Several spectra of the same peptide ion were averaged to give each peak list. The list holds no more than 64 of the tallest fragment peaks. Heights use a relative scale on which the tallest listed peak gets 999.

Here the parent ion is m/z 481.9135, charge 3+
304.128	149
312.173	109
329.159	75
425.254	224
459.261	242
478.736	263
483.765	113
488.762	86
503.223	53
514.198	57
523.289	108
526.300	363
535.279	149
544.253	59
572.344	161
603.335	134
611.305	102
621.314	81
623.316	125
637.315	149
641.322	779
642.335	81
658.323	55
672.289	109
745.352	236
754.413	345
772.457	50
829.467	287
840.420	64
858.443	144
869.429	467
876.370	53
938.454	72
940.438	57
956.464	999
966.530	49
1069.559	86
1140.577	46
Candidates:
1. AMTAISDLDTIHR [near certain, 99%]
Modified residues: none; Chemical formula: C60H102N18O21S; Share of listed intensity explained: 66%; Bond coverage: 10 of 12; Order taken from the database: A1-M2, H12-R13
Ions assigned:
b3	304.128
y2	312.173
y3	425.254
y8++	478.736
y4	526.300
y9++	535.279
y11++	621.314
y5-H2O	623.316
y5	641.322
y5 isotope	642.335
b7-H2O	672.289
y6	754.413
y7	869.429
y8-H2O	938.454
y8	956.464
y9	1069.559
y10	1140.577

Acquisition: The sample under study is from Zea mays. These are CID spectra.